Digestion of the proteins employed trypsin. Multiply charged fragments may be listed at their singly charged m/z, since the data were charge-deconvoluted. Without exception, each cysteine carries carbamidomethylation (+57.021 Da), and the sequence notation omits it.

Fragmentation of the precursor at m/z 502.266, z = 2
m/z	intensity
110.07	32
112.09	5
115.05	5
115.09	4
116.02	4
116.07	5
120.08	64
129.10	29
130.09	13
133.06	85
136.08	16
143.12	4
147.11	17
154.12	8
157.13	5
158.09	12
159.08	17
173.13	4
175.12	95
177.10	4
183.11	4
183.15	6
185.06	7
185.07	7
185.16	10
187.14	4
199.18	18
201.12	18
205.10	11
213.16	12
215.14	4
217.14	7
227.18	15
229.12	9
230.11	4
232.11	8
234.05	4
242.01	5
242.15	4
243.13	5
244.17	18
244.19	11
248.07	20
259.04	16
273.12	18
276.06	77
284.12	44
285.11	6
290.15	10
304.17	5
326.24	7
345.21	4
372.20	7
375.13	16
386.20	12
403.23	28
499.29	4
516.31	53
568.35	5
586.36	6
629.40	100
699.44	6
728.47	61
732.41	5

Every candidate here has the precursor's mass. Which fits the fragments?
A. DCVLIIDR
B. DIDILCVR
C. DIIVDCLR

A (DCVLIIDR). b and y ions matched in the spectrum: 8 for A, 2 for B and 2 for C.

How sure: secure
Labelled peaks:
112.09  imm(R-NH3)
158.09  y1-NH3
175.12  y1
185.16  internal VL-CO
199.18  internal LI-CO
201.12  internal ID-CO
213.16  internal VL
227.18  internal LI
229.12  internal ID
248.07  a2
273.12  y2-NH3
276.06  b2
290.15  y2
326.24  internal VLI
375.13  b3
386.20  y3-NH3
403.23  y3
499.29  y4-NH3
516.31  y4
629.40  y5
728.47  y6